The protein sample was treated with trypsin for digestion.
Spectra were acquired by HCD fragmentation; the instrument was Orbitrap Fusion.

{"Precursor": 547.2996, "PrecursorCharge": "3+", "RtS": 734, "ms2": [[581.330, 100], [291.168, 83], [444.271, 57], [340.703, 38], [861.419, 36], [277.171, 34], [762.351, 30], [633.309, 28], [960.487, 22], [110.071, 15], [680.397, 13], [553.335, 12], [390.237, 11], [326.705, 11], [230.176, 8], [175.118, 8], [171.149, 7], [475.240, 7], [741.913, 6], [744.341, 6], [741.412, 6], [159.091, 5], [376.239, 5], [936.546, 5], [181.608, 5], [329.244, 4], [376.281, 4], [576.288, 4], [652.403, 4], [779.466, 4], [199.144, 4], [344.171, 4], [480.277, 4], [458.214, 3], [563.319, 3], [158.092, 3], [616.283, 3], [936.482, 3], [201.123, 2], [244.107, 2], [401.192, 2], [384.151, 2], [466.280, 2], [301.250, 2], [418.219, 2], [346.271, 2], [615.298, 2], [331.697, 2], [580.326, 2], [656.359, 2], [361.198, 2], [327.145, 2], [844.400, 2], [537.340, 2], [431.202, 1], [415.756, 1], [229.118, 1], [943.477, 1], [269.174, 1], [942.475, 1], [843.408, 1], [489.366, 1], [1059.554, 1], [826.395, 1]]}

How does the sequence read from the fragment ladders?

In neutral form, the 3+ precursor at m/z 547.2996 has a mass of 1638.877 Da.

y series, C-terminal end first, starting from the mass of water plus a proton (19.018):
y1 175.118: +156.100 = R
y2 361.198: +186.080 = W
y3 418.219: +57.021 = G
y4 475.240: +57.021 = G
y5 576.288: +101.048 = T
y6 633.309: +57.021 = G
y7 762.351: +129.042 = E
y8 861.419: +99.068 = V
y9 960.487: +99.068 = V
y10 1059.554: +99.067 = V
Subtracting the last y ion from MH+: 580.33 = an unread stretch

Start at 1.007 (a proton) and follow the b series from the N-terminus:
b2 444.271: +443.264 = a gap that may be D + V, after taking off the terminal +229.16 (this step gives no order)
b3 581.330: +137.059 = H
b4 680.397: +99.067 = V
b5 779.466: +99.069 = V

So far the sequence reads <gap 443.264>HVVVEGTGGWR, with masses in place of the unread parts.

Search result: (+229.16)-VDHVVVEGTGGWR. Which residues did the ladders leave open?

(+229.16)-VD accounts for the 443.264 gap (calc. 443.258).
The whole peptide comes to 1638.868 Da, against 1638.877 measured.

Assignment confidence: very high, 99%
Ions assigned:
110.07: immonium H
158.09: y1-17
159.09: immonium W
171.15: internal VV-28
175.12: y1
199.14: internal VV
201.12: internal VE-28
229.12: internal VE
244.11: internal GW
291.17: b3^2+
331.70: b4-18^2+
340.70: b4^2+
344.17: y2-17
361.20: y2
390.24: b5^2+
401.19: y3-17
418.22: y3
444.27: b2
458.21: y4-17
475.24: y4
553.34: a3
563.32: b3-18
576.29: y5
581.33: b3
615.30: y6-18
616.28: y6-17
633.31: y6
680.40: b4
744.34: y7-18
762.35: y7
779.47: b5
843.41: y8-18
844.40: y8-17
861.42: y8
942.48: y9-18
943.48: y9-18 isotope
960.49: y9
1059.55: y10